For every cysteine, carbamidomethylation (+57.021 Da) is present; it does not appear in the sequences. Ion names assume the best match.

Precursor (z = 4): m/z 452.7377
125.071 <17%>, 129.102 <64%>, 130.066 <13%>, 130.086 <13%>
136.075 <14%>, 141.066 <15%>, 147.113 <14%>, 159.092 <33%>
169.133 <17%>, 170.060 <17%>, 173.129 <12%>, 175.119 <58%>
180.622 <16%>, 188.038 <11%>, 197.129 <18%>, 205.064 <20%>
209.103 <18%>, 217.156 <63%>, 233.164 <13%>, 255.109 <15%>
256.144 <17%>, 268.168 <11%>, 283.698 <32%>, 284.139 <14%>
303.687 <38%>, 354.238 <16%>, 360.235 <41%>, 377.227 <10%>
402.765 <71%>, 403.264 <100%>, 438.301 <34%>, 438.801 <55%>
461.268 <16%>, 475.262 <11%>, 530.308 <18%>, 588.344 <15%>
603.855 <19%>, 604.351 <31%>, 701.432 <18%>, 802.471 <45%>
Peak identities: y1 +R 175.119 | y3 +GK 360.235 | y3++ 180.622 | y4 +D 475.262 | y4+++ 159.092 | y5 +L 588.344 | y6 +L 701.432 | y7 +T 802.471 | y7+++ 268.168 | y11++ 603.855 | b2 +GM(ox) 205.064 | y8-H2O++ 461.268 | b2-CH4SO 141.066 | b3-CH4SO 255.109
Rank 1: GM(ox)NPWPVAHTLLDGKR (secure, 99%)
Mods: oxidation on M2
Elemental formula: C80H126N24O22S
Explained intensity: 31%
Bond coverage: 8 of 15
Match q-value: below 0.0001
Protein: Methionyl-tRNA formyltransferase (fmt, Q8DVK4)
Species: Streptococcus mutans
Residues whose order the peaks leave open: G1-M2, N3-W5, P6-H9, G14-K15

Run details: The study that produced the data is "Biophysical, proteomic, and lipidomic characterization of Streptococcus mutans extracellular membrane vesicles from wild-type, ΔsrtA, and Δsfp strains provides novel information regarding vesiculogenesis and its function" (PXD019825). This one is from Streptococcus mutans serotype C. Recorded for this sample: material: cytoplasmic membrane; medium: Terleckyj defined medium; genotype: wild type. Protein cleavage by trypsin. For these measurements the instrument was Q Exactive HF.